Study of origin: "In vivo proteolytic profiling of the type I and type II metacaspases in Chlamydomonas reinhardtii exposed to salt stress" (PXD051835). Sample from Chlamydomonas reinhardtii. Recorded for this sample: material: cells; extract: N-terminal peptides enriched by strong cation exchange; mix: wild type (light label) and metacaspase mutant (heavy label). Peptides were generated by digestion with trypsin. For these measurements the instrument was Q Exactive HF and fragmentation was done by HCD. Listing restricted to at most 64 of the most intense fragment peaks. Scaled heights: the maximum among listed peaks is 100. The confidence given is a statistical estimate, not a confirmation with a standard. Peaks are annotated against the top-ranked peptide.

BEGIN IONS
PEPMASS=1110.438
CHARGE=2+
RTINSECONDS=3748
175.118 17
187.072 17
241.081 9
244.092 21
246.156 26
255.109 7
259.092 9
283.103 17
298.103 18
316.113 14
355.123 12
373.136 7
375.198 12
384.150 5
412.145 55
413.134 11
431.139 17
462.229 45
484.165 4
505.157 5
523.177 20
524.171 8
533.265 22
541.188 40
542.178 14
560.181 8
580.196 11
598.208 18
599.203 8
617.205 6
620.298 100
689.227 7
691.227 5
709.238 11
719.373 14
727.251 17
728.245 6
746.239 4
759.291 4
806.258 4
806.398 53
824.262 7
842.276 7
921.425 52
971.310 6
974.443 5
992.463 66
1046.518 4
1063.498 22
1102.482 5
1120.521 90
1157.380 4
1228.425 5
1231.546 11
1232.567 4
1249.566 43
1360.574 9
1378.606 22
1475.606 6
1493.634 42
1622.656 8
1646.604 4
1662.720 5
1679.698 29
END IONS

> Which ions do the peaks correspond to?
- 175.118: y1
- 187.072: int(GE)
- 241.081: int(EE-H2O)
- 244.092: int(GGE)
- 246.156: y2
- 255.109: a4
- 259.092: int(EE)
- 283.103: b4
- 298.103: int(GEE-H2O)
- 316.113: int(GEE)
- 373.136: int(GGEE)
- 375.198: y3
- 384.150: a5
- 412.145: b5
- 431.139: int(EGED)
- 462.229: y4
- 523.177: b6-H2O
- 533.265: y5
- 541.188: b6
- 580.196: b7-H2O
- 598.208: b7
- 620.298: y6
- 709.238: b8-H2O
- 719.373: y7
- 727.251: b8
- 806.398: y8
- 824.262: b9-H2O
- 842.276: b9
- 921.425: y9
- 974.443: y10-H2O
- 992.463: y10
- 1063.498: y11
- 1120.521: y12
- 1157.380: b12
- 1228.425: b13
- 1231.546: y13-H2O
- 1249.566: y13
- 1378.606: y14
- 1493.634: y15
- 1679.698: y17

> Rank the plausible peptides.
(pyro)-QGGGEEGEDEEGAADSVSASEAR (0.99)